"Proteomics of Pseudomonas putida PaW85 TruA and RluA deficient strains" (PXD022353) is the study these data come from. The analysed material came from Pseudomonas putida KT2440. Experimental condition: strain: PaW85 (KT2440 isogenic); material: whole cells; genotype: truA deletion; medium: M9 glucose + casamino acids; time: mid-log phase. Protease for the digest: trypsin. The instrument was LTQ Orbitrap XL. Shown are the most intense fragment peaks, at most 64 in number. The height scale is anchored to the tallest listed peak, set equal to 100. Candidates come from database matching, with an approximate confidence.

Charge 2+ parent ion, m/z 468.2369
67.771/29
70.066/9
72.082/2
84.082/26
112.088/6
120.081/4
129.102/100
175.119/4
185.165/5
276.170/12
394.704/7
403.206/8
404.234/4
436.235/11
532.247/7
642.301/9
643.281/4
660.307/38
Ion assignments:
m/z 660.31: y6
m/z 84.08: imm K-NH3
m/z 276.17: b2
m/z 642.30: y6-H2O
m/z 403.21: y4
m/z 532.25: y5
m/z 394.70: y7^2
m/z 112.09: imm R-NH3
m/z 175.12: y1
m/z 120.08: imm F
m/z 643.28: y6-NH3
m/z 404.23: b3
Candidate sequences:
1. FKQEGNGR [0.99]
Calculated monoisotopic mass: 934.4621 Da
Precursor mass error: -3.0 ppm
Share of listed intensity explained: 45%
Backbone bonds with an ion: 5 of 7
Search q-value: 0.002
Protein: Glyceraldehyde-3-phosphate dehydrogenase (gapB, Q88KZ0)
Protein positions: 105-112
Organism: Pseudomonas putida
Stretches of unproven order: G5-G7